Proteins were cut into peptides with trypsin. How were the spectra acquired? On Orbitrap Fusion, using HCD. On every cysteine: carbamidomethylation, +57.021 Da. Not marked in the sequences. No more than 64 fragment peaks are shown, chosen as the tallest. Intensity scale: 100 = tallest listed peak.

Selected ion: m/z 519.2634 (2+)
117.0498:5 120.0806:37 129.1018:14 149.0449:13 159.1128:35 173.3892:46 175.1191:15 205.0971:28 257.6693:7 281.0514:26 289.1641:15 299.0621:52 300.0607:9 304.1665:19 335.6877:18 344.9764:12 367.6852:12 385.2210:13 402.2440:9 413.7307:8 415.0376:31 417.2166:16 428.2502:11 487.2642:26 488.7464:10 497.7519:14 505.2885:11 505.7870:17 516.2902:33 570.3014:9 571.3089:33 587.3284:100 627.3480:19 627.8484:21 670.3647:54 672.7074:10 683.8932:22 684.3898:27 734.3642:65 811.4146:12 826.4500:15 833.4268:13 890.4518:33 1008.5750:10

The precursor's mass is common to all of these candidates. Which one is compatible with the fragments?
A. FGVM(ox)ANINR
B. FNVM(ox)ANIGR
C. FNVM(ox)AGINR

Answer: A
How many b and y ions match? 12 for A, 2 for B and 4 for C.

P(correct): 99%
Marked peaks:
175.1191,y1
289.1641,y2
402.2440,y3
516.2902,y4
587.3284,y5
734.3642,y6
367.6852,y6++
833.4268,y7
417.2166,y7++
890.4518,y8
205.0971,b2
304.1665,b3
385.2210,y3-NH3
570.3014,y5-NH3
670.3647,y6-CH4SO
335.6877,y6-CH4SO++
826.4500,y8-CH4SO
487.2642,precursor-CH4SO++
120.0806,Imm-F